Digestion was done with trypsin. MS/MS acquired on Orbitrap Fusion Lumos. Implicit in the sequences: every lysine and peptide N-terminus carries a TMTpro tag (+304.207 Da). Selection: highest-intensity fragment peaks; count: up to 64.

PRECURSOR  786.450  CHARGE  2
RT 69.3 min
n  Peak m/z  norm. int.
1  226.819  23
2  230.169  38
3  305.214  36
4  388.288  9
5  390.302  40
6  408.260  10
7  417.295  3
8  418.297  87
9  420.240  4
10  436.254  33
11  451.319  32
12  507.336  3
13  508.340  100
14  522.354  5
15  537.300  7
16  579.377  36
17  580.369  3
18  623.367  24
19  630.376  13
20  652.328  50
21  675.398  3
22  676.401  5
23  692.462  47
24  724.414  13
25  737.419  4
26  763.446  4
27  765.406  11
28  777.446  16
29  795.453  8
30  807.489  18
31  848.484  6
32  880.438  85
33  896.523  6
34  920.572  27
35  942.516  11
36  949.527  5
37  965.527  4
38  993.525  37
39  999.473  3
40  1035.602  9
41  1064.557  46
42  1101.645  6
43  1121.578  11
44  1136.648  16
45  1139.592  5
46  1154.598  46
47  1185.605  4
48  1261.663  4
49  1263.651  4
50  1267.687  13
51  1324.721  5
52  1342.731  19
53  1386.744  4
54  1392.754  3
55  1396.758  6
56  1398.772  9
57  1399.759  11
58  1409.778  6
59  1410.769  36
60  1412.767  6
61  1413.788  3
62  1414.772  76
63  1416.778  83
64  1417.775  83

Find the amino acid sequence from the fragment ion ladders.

The precursor ion (m/z 786.450, charge 2+) has a neutral mass of 1570.885 Da.

y ladder (C-terminus first), start = water + proton (19.018):
y1 451.319: +432.301 = K(+304.21)
y2 508.340: +57.021 = G
y3 579.377: +71.037 = A
y4 692.462: +113.085 = L/I
y5 807.489: +115.027 = D
y6 920.572: +113.083 = L/I
y7 1035.602: +115.030 = D
y8 1136.648: +101.046 = T
Subtract the last y ion from the whole peptide (MH+): 435.24 = M with the terminal +304.21

From the N-terminus, the b series, with one proton (1.007) as its origin:
b1 436.254: +435.247 = M with the terminal +304.21
b2 537.300: +101.046 = T
b3 652.328: +115.028 = D
b4 765.406: +113.078 = L/I
b5 880.438: +115.032 = D
b6 993.525: +113.087 = L/I
b7 1064.557: +71.032 = A
b8 1121.578: +57.021 = G
From the final b ion to the whole peptide (MH+ minus water): 432.30 = K(+304.21)

The matching peptide is MTDLDLAGK; 1570.889 Da is its calculated mass. The masses do not tell L from I, so that choice is not read from the ladders.

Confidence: near certain
Ions assigned: tag ion at 305.214, a1+ at 408.260, b1+ at 436.254, y1+ at 451.319, y2+ at 508.340, b2+ at 537.300, y3+ at 579.377, b3+ at 652.328, y4+ at 692.462, a4+ at 737.419, b4+ at 765.406, precursor-H2O++ at 777.446, y5+ at 807.489, b5+ at 880.438, y6+ at 920.572, a6+ at 965.527, b6+ at 993.525, y7+ at 1035.602, b7+ at 1064.557, b8+ at 1121.578, y8+ at 1136.648